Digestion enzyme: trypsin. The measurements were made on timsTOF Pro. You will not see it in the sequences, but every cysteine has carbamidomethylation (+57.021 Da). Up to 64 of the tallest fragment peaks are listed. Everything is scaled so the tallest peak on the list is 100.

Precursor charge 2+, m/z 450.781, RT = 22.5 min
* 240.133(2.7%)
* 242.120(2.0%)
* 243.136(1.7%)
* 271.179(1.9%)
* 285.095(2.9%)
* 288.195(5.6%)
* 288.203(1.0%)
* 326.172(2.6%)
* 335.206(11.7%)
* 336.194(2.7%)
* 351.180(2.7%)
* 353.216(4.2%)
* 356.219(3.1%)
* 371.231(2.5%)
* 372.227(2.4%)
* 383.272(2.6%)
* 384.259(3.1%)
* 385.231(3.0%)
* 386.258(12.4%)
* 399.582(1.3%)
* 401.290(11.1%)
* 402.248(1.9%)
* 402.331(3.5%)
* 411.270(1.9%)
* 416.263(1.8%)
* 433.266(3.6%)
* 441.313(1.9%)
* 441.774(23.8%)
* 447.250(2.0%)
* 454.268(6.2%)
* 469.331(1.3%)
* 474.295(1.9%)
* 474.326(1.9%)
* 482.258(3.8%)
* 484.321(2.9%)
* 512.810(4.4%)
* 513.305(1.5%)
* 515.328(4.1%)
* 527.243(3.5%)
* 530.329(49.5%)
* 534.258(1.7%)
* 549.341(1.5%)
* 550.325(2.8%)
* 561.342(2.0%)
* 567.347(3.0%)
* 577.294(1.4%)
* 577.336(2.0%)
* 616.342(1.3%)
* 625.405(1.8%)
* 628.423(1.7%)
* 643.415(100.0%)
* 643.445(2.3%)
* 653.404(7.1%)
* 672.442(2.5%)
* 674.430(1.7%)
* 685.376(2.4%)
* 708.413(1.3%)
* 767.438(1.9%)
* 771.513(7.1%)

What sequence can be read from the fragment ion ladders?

Precursor m/z 450.781, charge 2+, neutral mass 899.547 Da.

y series (read from the C-terminus; start 19.018, water plus a proton):
y2 288.203: +269.185 = a gap consistent with L/I + R
y3 401.290: +113.087 = L/I
y4 530.329: +129.039 = E
y5 643.415: +113.086 = L/I
y6 771.513: +128.098 = K
From the last y ion up to MH+: 129.04 = E

Together the steps give EKLEL<269.185>, with each open stretch written as its mass. L is written for L/I.

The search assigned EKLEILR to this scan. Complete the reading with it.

Gap 269.185 -> LR (269.185)
The peptide's calculated mass is 899.544 Da.

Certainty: 99%
Peaks accounted for: 240.13 (b2-18); 243.14 (internal-LE); 271.18 (y2-17); 288.20 (y2); 353.22 (b3-18); 356.22 (internal-LEI); 371.23 (b3); 384.26 (y3-17); 386.26 (y6^2+); 401.29 (y3); 441.77 (precursor-18^2+); 482.26 (b4-18); 513.31 (y4-17); 530.33 (y4); 625.41 (y5-18); 643.42 (y5); 771.51 (y6)